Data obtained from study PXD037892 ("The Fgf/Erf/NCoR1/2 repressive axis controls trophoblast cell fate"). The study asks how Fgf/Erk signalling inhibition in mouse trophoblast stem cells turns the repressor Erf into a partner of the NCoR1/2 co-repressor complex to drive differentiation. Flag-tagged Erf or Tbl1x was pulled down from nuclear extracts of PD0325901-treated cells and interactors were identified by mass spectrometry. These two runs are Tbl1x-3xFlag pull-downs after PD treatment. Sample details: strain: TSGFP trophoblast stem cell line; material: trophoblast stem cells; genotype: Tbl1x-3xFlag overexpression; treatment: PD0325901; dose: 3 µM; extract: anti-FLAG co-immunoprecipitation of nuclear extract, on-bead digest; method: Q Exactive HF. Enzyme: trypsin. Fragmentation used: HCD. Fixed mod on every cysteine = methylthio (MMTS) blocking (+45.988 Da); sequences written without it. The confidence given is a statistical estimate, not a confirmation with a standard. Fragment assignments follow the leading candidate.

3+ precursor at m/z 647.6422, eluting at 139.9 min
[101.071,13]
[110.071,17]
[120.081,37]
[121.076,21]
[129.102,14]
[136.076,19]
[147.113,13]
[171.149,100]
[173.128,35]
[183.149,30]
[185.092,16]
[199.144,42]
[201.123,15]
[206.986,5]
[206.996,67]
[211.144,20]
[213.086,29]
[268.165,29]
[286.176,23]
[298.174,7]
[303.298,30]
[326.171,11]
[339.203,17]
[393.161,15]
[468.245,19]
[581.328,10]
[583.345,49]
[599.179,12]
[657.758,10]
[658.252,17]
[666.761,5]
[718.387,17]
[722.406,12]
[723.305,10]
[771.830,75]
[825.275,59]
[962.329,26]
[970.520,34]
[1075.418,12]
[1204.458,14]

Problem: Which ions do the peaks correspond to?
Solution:
- y(1), 147.113
- y(3), 393.161
- y(5), 599.179
- y(7), 825.275
- y(8), 962.329
- y(9), 1075.418
- y(10), 1204.458
- y(11)++, 666.761
- y(12)++, 723.305
- y(13)++, 771.830
- b(2), 199.144
- b(3), 286.176
- y(1)-H2O, 129.102
- y(11)-H2O++, 657.758
- y(11)-NH3++, 658.252
- b(3)-H2O, 268.165
- a(2), 171.149
- internal SL-CO, 173.128
- internal LP-CO, 183.149
- internal SL, 201.123
- internal LP, 211.144
- internal SLP, 298.174
- internal PLQ, 339.203
- internal PLQE, 468.245
- internal PLQEI, 581.328
- internal PLQEIH, 718.387
- Imm-Q, 101.071
- Imm-H, 110.071

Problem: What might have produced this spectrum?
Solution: VVSLPLQEIHPECGPCK, confident

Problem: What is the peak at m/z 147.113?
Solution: At m/z 147.113 the ion is y(1), which denotes the last residue (K), charge 1+.